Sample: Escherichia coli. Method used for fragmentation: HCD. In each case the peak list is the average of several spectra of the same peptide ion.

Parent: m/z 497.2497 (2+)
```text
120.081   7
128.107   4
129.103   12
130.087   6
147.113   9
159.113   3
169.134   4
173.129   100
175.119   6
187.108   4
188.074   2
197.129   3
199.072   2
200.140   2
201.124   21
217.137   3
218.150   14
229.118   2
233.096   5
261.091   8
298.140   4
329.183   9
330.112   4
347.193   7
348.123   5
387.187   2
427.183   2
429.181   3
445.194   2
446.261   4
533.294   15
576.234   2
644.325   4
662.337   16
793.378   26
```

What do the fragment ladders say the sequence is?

The precursor sits at m/z 497.2497 with charge 2+, so the neutral mass is 992.485 Da.

We read the y series from the C-terminus, starting from water plus a proton (19.018):
y1 147.113: +128.095 = K
y2 218.150: +71.037 = A
y3 347.193: +129.043 = E
y4 446.261: +99.068 = V
y5 533.294: +87.033 = S
y6 662.337: +129.043 = E
y7 793.378: +131.041 = M
Delta (MH+ - last y): 200.11 = possibly L/I + S, or T + V (order not shown)

Partial sequence: [200.11]MESVEAK.

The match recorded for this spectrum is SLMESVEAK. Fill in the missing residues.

SL weighs 200.116, for the gap of 200.11.
Total: 992.485 Da calculated, 992.485 Da from the precursor.

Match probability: 0.99
Peaks accounted for: {"y1-18": 129.103, "y1-17": 130.087, "y1": 147.113, "internal SV-28": 159.113, "a2": 173.129, "internal SV": 187.108, "y2-18": 200.140, "b2": 201.124, "y2": 218.150, "internal VE": 229.118, "internal ME-28": 233.096, "internal ME": 261.091, "y3-18": 329.183, "internal MES-18": 330.112, "y3": 347.193, "internal MES": 348.123, "internal SVEA": 387.187, "internal ESVE": 445.194, "y4": 446.261, "y5": 533.294, "y6-18": 644.325, "y6": 662.337, "y7": 793.378}